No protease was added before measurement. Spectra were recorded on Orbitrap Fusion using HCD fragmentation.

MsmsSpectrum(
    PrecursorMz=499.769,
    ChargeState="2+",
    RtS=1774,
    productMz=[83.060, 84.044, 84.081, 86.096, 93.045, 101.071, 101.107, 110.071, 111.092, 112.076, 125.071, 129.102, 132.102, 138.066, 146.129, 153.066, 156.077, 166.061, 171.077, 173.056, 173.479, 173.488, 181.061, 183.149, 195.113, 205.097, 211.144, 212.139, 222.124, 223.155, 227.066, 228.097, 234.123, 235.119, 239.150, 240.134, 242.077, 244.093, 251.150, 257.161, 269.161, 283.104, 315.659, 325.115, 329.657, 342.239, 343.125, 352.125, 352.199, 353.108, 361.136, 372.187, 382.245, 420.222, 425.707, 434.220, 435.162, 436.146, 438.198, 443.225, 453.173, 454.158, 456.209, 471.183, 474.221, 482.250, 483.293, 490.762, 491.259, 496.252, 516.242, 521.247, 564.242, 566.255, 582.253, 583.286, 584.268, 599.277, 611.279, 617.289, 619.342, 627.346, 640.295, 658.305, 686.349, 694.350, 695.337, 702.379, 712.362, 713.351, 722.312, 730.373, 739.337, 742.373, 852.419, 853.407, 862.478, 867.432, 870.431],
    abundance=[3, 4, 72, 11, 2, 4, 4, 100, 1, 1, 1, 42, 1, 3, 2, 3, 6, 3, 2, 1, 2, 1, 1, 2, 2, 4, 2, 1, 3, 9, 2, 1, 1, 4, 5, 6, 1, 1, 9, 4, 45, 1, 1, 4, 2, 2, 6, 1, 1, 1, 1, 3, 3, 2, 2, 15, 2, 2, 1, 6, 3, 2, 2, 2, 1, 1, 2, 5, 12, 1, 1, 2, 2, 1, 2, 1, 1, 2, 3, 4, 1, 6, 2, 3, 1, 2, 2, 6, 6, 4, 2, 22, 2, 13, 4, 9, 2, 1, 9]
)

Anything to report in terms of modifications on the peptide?
No, none.

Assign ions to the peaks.
84.044 [Q-NH3 immonium], 84.081 [K-NH3 immonium], 86.096 [L/I immonium], 101.071 [Q immonium], 101.107 [a1], 110.071 [H immonium], 132.102 [y1], 173.056 [internal-DG], 239.150 [b2-H2O], 240.134 [b2-NH3], 244.093 [internal-QD], 251.150 [y2-H2O], 257.161 [b2], 269.161 [y2], 352.199 [internal-TIH], 361.136 [internal-DGST], 372.187 [b3], 382.245 [y3], 425.707 [b8-NH3^2], 434.220 [b8^2], 483.293 [y4], 490.762 [p-H2O^2], 491.259 [p-NH3^2], 516.242 [b5], 599.277 [b6-H2O], 617.289 [b6], 627.346 [y6], 702.379 [a7], 712.362 [b7-H2O], 713.351 [b7-NH3], 730.373 [b7], 742.373 [y7], 852.419 [y8-H2O], 853.407 [y8-NH3], 867.432 [b8], 870.431 [y8]

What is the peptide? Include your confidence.
1) KQDGSTIHI | 99%